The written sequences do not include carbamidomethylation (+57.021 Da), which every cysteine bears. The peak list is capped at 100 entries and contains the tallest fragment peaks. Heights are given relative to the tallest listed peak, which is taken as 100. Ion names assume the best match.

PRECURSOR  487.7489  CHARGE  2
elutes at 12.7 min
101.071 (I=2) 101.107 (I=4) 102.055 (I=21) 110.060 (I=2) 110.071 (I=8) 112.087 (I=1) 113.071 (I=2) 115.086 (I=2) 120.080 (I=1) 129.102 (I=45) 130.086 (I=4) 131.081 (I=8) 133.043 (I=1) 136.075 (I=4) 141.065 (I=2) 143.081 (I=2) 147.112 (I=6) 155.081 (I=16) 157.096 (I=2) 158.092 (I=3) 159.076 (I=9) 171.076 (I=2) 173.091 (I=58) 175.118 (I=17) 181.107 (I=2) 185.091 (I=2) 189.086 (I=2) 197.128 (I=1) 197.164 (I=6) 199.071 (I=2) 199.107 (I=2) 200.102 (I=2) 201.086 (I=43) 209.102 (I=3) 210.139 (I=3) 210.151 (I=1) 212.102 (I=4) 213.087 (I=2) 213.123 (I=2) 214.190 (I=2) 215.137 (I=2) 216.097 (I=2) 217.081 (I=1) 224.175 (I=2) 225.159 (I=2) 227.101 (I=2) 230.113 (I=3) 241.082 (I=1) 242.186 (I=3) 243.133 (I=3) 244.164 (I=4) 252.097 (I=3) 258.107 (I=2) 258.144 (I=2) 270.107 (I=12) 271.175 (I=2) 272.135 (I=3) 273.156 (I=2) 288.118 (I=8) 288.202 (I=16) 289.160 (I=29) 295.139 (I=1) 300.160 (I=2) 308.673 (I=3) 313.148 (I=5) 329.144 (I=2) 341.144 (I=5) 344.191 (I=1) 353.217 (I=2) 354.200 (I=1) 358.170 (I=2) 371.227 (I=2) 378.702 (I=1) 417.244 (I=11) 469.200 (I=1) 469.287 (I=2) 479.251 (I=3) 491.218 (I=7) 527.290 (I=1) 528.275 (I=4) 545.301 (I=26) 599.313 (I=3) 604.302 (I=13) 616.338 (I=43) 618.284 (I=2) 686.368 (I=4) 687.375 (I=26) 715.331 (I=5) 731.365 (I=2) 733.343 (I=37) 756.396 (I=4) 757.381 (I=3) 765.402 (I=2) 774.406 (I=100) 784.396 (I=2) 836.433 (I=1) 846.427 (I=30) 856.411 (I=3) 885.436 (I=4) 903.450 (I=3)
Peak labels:
175.118  y1 +R
288.202  y2 +I
417.244  y3 +E
545.301  y4 +Q
273.156  y4++
616.338  y5 +A
308.673  y5++
687.375  y6 +A
344.191  y6++
774.406  y7 +S
903.450  y8 +E
201.086  b2 +AE
288.118  b3 +S
158.092  y1-NH3
271.175  y2-NH3
527.290  y4-H2O
528.275  y4-NH3
599.313  y5-NH3
300.160  y5-NH3++
756.396  y7-H2O
757.381  y7-NH3
378.702  y7-H2O++
885.436  y8-H2O
270.107  b3-H2O
341.144  b4-H2O
173.091  a2
115.086  internal AA-CO
131.081  internal SA-CO
141.065  internal SA-H2O
143.081  internal AA
159.076  internal SA
189.086  internal ES-CO
199.071  internal ES-H2O
200.102  internal AQ
212.102  internal SAA-H2O
215.137  internal EI-CO
217.081  internal ES
230.113  internal SAA
243.133  internal EI
258.107  internal QE
329.144  internal AQE
358.170  internal SAAQ
101.071  imm Q
102.055  imm E
112.087  imm R-NH3
Best hit: AESAAQEIR
Match confidence: 99%
Chemical formula: C39H67N13O16; Theoretical neutral mass: 973.4829 Da; Intensity explained: 61%; Bonds covered: 8 of 8; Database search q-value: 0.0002
Probably co-isolated: KLELSDNR, 2+, precursor 487.77. Ions: b2 242.186, y2 289.160, b3 371.227, y4 491.218, y5 604.302, b6 686.368, y6 733.343, y7 846.427

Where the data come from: The sample was obtained from Actinia fragacea. The sample: extract: SDT buffer protein extract, trypsin digest. Protease for the digest: trypsin. Run on Q Exactive HF.